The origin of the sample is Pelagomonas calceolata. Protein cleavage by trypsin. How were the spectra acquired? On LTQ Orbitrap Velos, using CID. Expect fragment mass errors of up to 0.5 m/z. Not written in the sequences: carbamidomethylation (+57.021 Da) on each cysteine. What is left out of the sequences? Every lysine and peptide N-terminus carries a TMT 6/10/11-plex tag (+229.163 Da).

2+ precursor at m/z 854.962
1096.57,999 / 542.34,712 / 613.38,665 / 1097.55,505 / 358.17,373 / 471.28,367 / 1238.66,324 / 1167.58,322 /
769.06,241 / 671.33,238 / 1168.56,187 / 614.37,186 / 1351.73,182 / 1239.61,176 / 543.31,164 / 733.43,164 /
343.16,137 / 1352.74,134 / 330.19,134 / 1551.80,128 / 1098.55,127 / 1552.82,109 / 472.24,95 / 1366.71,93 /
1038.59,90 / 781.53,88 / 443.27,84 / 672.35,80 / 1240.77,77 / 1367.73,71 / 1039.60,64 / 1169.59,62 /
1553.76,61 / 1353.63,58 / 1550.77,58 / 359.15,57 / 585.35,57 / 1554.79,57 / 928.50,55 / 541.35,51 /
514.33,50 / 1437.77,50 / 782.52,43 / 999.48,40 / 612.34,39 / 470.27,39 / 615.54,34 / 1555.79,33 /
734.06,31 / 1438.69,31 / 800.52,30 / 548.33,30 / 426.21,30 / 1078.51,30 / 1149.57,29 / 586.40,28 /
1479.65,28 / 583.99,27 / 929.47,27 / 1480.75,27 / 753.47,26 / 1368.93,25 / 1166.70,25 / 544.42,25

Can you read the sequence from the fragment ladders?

Given a precursor m/z of 854.962 and a charge of 2+, the neutral mass equals 1707.909 Da.

The y series is read from the C-terminus and starts from water plus a proton (19.018):
y(n) 343.16: +324.14 = a stretch of undetermined residues
y(n) 472.24: +129.08 = E
y(n) 543.31: +71.07 = A
y(n) 671.33: +128.02 = a gap consistent with Q, or A + G
y(n) 800.52: +129.19 = E
y(n) 928.50: +127.98 = a gap consistent with Q, or A + G
y(n) 999.48: +70.98 = A
y(n) 1096.57: +97.09 = P
y(n) 1167.58: +71.01 = A
y(n) 1238.66: +71.08 = A
y(n) 1351.73: +113.07 = L/I
From the final y ion to the whole peptide (MH+): 357.19 = Q with the terminal +229.16

The b ions, taken from the N-terminus, build up from a proton (1.007):
b1 358.17: +357.16 = Q with the terminal +229.16
b2 471.28: +113.11 = L/I
b3 542.34: +71.06 = A
b4 613.38: +71.04 = A
b6 781.53: +168.15 = a gap consistent with A + P
b(n) 1038.59: +257.06 = a gap consistent with A + W, or C(+57.02) + P, or E + Q, or R + T
b(n) 1166.70: +128.11 = a gap consistent with Q, or A + G
b(n) 1366.71: +200.01 = a gap consistent with A + E, or L/I + S, or T + V
b(n) 1437.77: +71.06 = A
Spacing between the final b ion and MH+ minus water: 253.14 = a gap consistent with P + R

These steps get as far as QLAAPA[127.98 Da]E[128.11 Da]AEA[253.14 Da], leaving the gaps open. Read L as L or I.

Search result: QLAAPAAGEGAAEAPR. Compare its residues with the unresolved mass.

127.98 Da is AG, whose residues add up to 128.059.
128.11 Da is GA, whose residues add up to 128.059.
253.14 Da is PR, whose residues add up to 253.154.
The peptide's calculated mass is 1707.911 Da.

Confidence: 99%
What each peak is:
330.19	a1
343.16	y3
358.17	b1
359.15	b1 13C
443.27	a2
471.28	b2
472.24	y4
514.33	a3
542.34	b3
543.31	y5
544.42	y5 13C
585.35	a4
613.38	b4
671.33	y7
672.35	y7 13C
753.47	a6
781.53	b6
782.52	b6 13C
800.52	y8
928.50	y10
929.47	y10 13C
999.48	y11
1038.59	b9
1039.60	b9 13C
1096.57	y12
1097.55	y12 13C
1166.70	b11
1167.58	y13
1168.56	y13 13C
1238.66	y14
1239.61	y14 13C
1351.73	y15
1352.74	y15 13C
1366.71	b13
1367.73	b13 13C
1437.77	b14
1438.69	b14 13C